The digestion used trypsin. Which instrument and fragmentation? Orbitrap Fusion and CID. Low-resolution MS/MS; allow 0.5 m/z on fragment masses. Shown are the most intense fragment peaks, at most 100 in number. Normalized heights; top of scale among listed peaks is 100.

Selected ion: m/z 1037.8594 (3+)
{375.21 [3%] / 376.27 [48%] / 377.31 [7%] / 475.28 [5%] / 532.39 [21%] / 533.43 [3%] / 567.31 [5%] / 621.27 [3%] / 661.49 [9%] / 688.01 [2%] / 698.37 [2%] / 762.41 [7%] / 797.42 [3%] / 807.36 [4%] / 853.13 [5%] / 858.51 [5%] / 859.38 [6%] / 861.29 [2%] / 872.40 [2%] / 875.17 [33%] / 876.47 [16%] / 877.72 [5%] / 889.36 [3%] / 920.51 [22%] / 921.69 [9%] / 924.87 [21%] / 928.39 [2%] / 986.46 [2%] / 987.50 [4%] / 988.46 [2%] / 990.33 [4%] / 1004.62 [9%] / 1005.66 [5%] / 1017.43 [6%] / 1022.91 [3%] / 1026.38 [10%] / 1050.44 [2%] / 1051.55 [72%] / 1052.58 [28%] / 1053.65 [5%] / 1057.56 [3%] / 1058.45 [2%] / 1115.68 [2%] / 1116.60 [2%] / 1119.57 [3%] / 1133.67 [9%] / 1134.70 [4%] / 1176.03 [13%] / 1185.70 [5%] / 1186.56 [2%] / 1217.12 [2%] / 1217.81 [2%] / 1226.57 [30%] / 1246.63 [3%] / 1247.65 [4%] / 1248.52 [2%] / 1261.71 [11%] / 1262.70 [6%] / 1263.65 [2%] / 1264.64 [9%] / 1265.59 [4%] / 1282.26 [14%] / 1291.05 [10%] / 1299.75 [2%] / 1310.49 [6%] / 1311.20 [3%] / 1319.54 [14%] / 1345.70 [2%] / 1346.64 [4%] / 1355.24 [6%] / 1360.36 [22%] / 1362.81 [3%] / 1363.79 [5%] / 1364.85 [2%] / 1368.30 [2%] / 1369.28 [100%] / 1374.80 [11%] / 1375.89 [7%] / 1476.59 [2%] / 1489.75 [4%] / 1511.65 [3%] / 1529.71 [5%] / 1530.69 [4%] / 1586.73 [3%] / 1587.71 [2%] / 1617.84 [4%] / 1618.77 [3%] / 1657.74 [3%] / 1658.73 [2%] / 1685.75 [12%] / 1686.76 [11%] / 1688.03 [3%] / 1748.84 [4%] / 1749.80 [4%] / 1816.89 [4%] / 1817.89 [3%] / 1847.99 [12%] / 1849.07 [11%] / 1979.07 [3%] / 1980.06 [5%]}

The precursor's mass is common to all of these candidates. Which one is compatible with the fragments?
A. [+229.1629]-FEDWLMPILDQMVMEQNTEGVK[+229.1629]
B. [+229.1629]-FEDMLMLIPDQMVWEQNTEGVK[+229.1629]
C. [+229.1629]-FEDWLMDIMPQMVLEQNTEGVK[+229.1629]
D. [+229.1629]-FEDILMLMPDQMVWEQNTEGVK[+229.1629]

Option A: [+229.1629]-FEDWLMPILDQMVMEQNTEGVK[+229.1629]. The number of matched b and y ions is 24 for A, 16 for B, 19 for C and 15 for D.

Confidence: very high
Fragment annotation: 376.27 y1+ | 532.39 y3+ | 661.49 y4+ | 762.41 y5+ | 876.47 y6+ | 1004.62 y7+ | 1133.67 y8+ | 567.31 y8++ | 1264.64 y9+ | 1363.79 y10+ | 621.27 b3+ | 807.36 b4+ | 920.51 b5+ | 1051.55 b6+ | 1261.71 b8+ | 1374.80 b9+ | 1489.75 b10+ | 1617.84 b11+ | 1748.84 b12+ | 875.17 b12++ | 1847.99 b13+ | 924.87 b13++ | 1979.07 b14+ | 1176.03 b17++ | 1226.57 b18++ | 1291.05 b19++ | 1319.54 b20++ | 858.51 y6-H2O+ | 1115.68 y8-H2O+ | 1116.60 y8-NH3+ | 1247.65 y9-NH3+ | 533.43 y3+ 13C | 921.69 b5+ 13C | 1005.66 y7+ 13C | 1052.58 b6+ 13C | 1134.70 y8+ 13C | 1248.52 y9-NH3+ 13C | 1262.70 b8+ 13C | 1265.59 y9+ 13C | 1364.85 y10+ 13C | 1375.89 b9+ 13C | 1618.77 b11+ 13C | 1749.80 b12+ 13C | 1849.07 b13+ 13C